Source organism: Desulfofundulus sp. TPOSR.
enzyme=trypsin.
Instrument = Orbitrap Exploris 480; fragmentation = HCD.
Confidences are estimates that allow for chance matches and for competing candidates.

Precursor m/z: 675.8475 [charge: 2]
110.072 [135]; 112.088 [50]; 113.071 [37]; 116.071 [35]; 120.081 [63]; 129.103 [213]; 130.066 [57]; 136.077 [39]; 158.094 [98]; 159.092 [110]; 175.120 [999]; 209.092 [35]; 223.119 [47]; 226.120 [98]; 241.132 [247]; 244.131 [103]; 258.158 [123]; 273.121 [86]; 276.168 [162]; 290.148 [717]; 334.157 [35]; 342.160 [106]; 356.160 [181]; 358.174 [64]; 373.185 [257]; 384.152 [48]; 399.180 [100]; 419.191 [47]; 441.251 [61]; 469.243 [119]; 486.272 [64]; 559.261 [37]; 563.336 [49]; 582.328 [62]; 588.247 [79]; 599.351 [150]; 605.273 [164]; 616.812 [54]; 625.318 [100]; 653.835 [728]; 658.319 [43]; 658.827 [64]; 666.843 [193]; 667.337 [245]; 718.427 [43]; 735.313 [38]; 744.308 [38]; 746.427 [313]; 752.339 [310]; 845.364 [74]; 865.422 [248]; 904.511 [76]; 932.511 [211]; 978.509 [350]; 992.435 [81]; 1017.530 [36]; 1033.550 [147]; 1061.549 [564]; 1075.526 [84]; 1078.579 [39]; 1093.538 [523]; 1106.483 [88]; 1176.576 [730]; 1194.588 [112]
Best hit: TRDLLFWEDR
ID confidence: 0.99
Lower-ranked matches: none
Chemical formula: C61H91N17O18 | Calculated monoisotopic mass: 1349.6728 Da | Mass error: +5.7 ppm | Share of listed intensity explained: 74% | Protein: Ferredoxin--NADP+ reductase (SAMN02745219_02205, A0A1M6I5J4) | Observed mass: 1349.680 Da
Labelled peaks: y1 +R = 175.120, y2 +D = 290.148, y3 +E = 419.191, y4 +W = 605.273, y5 +F = 752.339, y6 +L = 865.422, y7 +L = 978.509, y8 +D = 1093.538, y9++ +R = 625.318, b2 +TR = 258.158, b3 +D = 373.185, b4 +L = 486.272, b5 +L = 599.351, b6 +F = 746.427, b7 +W = 932.511, b8 +E = 1061.549, b9 +D = 1176.576, y1-NH3 = 158.094, y2-NH3 = 273.121, y4-NH3 = 588.247, y5-NH3 = 735.313, y8-H2O = 1075.526, y9-NH3++ = 616.812, b2-NH3 = 241.132, b3-NH3 = 356.160, b4-NH3 = 469.243, b5-NH3 = 582.328, a6 = 718.427, a7 = 904.511, a8 = 1033.550, parent-H2O++ = 666.843, parent-NH3++ = 667.337, FW internal = 334.157, imm R-NH3 = 112.088, imm F = 120.081, imm W = 159.092